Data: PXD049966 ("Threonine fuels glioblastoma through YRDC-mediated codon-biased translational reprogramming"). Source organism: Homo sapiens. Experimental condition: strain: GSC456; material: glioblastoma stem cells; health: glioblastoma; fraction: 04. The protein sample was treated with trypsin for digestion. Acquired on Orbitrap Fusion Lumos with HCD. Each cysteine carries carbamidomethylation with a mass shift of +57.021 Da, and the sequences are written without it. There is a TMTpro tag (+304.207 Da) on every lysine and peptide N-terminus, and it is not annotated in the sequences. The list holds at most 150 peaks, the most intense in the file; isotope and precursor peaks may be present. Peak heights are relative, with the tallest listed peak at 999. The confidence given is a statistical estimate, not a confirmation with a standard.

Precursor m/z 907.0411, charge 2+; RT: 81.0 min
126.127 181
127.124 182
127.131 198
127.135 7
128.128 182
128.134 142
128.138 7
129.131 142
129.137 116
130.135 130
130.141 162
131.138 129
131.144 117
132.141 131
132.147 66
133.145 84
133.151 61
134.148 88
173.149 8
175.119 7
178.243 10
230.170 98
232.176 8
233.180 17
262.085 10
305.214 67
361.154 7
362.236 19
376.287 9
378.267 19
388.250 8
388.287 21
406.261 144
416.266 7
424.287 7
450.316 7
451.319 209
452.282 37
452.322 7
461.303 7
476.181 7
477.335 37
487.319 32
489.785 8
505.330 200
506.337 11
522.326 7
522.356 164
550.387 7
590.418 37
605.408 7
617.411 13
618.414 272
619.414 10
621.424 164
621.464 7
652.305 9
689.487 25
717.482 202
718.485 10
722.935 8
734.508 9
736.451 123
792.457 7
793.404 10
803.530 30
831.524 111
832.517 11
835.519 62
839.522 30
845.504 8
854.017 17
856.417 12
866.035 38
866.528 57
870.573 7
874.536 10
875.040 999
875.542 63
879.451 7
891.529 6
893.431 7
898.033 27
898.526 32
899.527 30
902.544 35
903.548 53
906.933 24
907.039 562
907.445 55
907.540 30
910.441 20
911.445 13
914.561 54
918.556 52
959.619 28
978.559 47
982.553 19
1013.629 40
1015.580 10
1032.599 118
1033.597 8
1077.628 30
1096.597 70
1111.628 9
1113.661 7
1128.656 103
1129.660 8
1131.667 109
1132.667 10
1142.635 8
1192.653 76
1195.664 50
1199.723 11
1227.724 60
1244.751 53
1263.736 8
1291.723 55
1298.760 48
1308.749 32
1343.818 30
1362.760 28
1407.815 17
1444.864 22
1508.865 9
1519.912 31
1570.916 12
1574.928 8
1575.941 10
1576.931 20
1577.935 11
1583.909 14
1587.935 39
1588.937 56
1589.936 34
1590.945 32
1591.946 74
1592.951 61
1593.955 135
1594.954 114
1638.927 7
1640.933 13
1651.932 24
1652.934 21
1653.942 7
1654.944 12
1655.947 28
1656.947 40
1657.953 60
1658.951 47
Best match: TVIVNM(ox)VDVAK
Posterior probability: 99%
Other possibilities: -
Theoretical neutral mass: 1812.0676 Da
Mass error: +0.0 ppm
Matched intensity: 79%
Protein's organism: Homo sapiens
Observed mass: 1812.068 Da
Order not shown by the fragments: none
Peaks accounted for: 126.13: reporter ion | 127.12: reporter ion | 127.13: reporter ion | 127.14: reporter ion | 128.13: reporter ion | 128.13: reporter ion | 128.14: reporter ion | 129.13: reporter ion | 129.14: reporter ion | 130.14: reporter ion | 130.14: reporter ion | 131.14: reporter ion | 131.14: reporter ion | 132.14: reporter ion | 132.15: reporter ion | 133.15: reporter ion | 133.15: reporter ion | 134.15: reporter ion | 262.09: int. NM(ox) | 305.21: intact tag | 361.15: int. VNM(ox) | 378.27: a1 | 406.26: b1 | 451.32: y1 | 452.32: y1+i | 476.18: int. NM(ox)VD | 477.34: a2 | 487.32: b2-18 | 505.33: b2 | 506.34: b2+i | 522.36: y2 | 590.42: a3 | 618.41: b3 | 619.41: b3+i | 621.42: y3 | 689.49: a4 | 717.48: b4 | 718.49: b4+i | 736.45: y4 | 803.53: a5 | 831.52: b5 | 835.52: y5 | 875.04: p-64^2 | 875.54: p-64^2+i | 898.03: p-18^2 | 907.04: p^2 | 907.54: p^2+i | 914.56: b6-64 | 918.56: y6-64 | 978.56: b6 | 982.55: y6 | 1013.63: b7-64 | 1032.60: y7-64 | 1033.60: y7-64+i | 1077.63: b7 | 1096.60: y7 | 1128.66: b8-64 | 1129.66: b8-64+i | 1131.67: y8-64 | 1132.67: y8-64+i | 1192.65: b8 | 1195.66: y8 | 1227.72: b9-64 | 1244.75: y9-64 | 1263.74: a9 | 1291.72: b9 | 1298.76: b10-64 | 1308.75: y9 | 1343.82: y10-64 | 1362.76: b10 | 1407.82: y10